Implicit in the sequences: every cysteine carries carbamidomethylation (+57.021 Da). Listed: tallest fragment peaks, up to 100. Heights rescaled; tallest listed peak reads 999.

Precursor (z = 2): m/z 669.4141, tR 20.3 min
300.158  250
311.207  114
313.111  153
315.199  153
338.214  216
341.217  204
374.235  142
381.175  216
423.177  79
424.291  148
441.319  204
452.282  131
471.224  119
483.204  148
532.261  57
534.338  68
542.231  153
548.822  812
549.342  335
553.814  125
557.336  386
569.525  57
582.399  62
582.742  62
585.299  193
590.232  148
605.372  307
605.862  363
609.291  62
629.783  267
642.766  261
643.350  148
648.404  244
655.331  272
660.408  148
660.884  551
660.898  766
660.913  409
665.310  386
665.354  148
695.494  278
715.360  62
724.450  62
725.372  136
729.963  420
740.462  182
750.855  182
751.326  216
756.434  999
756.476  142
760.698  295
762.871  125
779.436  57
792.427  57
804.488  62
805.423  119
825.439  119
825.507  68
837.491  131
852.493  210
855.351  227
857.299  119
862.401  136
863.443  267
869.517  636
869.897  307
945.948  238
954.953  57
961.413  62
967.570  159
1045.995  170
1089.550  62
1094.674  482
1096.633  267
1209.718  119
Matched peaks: 756.434 y6 | 548.822 y9(2+) | 660.898 precursor-NH3(2+) | 869.517 y7 | 1094.674 b9 | 605.372 y10(2+) | 695.494 b6 | 1096.633 y9 | 338.214 b3-H2O | 852.493 y7-NH3 | 341.217 int. LNL | 643.350 y5 | 660.408 precursor-H2O(2+) | 452.282 b4-NH3 | 1209.718 y10 | 582.399 b5
Possible peptides:
#1 KLNLILNREPK - 0.99
Mods: none; Error: -4.1 ppm; Matched intensity: 35%; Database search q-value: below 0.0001; Measured neutral mass: 1336.814 Da; Stretches of unproven order: N3-L4, N7-E9, P10-K11

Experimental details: Organism: Flavobacterium sp. F52. Experimental condition: strain: DSM2064 (UW101); material: whole cells; medium: minimal A medium with glucose. Protease used: trypsin. Source instrument: Orbitrap Fusion.